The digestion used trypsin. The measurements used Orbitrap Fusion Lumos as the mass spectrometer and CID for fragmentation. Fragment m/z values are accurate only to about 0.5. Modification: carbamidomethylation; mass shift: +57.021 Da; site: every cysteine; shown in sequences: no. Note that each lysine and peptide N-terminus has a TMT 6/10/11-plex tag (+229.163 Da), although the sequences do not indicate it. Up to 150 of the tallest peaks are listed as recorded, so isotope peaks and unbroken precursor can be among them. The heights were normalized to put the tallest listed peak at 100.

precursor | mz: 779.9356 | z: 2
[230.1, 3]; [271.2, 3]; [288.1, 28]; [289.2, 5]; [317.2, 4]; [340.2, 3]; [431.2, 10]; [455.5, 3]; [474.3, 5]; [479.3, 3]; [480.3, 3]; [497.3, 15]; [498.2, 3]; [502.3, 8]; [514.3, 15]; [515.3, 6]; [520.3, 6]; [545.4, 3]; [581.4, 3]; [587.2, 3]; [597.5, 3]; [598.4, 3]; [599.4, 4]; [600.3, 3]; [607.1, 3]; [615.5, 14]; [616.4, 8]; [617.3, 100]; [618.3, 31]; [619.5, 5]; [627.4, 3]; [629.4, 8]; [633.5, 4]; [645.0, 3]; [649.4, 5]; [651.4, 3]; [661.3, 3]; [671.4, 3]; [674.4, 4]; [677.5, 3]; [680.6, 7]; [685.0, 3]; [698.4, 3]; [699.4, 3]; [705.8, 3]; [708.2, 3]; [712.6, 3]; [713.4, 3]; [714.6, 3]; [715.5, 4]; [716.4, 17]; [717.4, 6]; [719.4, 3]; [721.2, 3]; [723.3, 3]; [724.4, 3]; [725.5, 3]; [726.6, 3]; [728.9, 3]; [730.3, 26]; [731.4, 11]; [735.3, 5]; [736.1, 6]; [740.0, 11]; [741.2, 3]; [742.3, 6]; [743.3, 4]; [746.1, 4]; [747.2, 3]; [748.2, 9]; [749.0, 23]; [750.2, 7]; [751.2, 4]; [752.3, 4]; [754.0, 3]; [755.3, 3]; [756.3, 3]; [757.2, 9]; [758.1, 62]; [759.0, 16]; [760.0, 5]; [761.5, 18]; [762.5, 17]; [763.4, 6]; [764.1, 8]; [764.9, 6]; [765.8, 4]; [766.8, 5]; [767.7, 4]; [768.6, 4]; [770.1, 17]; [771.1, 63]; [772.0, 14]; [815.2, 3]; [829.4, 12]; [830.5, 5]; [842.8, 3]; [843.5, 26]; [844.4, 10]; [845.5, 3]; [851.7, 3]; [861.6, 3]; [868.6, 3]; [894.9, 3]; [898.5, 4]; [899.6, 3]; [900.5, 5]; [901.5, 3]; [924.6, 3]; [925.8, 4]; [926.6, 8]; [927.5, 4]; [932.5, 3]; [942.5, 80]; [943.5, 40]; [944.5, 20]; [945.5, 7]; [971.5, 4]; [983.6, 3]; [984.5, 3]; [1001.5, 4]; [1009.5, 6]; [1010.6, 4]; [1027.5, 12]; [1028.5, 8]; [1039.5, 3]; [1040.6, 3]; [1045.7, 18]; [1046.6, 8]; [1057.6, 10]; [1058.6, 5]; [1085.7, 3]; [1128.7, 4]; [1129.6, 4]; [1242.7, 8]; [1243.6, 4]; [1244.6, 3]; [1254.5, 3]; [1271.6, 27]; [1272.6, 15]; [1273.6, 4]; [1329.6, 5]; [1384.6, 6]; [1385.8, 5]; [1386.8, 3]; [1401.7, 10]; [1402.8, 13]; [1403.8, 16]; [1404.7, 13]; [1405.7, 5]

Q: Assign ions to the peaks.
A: 288.1 y2 +LR | 514.3 y4 +PE | 615.5 y5 +T | 716.4 y6 +T | 829.4 y7 +L | 942.5 y8 +L | 1057.6 y9 +D | 1128.7 y10 +A | 1242.7 y11 +N | 317.2 b1 +S | 431.2 b2 +N | 502.3 b3 +A | 617.3 b4 +D | 730.3 b5 +L | 843.5 b6 +L | 1045.7 b8 +TT | 1271.6 b10 +PE | 271.2 y2-NH3 | 497.3 y4-NH3 | 698.4 y6-H2O | 599.4 b4-H2O | 926.6 b7-H2O | 1027.5 b8-H2O | 474.3 a3 | 771.1 precursor-H2O++ | 498.2 y4-NH3 M+1 | 515.3 y4 M+1 | 618.3 b4 M+1 | 717.4 y6 M+1 | 731.4 b5 M+1 | 830.5 y7 M+1 | 844.4 b6 M+1 | 943.5 y8 M+1 | 1046.6 b8 M+1 | 1058.6 y9 M+1 | 1272.6 b10 M+1

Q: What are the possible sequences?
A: SNADLLTTPELR
Probability: 0.99

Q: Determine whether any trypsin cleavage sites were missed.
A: None.

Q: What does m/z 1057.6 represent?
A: mz=1057.6; ion=y9; description=the last 9 residues (DLLTTPELR), charge 1+

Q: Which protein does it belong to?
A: Protein splicing (Intein) site (Synpcc7942_1609, Q31MT0), residues 356 to 367; the same sequence is also encoded elsewhere (other genes: 1).

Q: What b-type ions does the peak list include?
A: b1, b2, b3, b4, b5, b6, b8 and b10.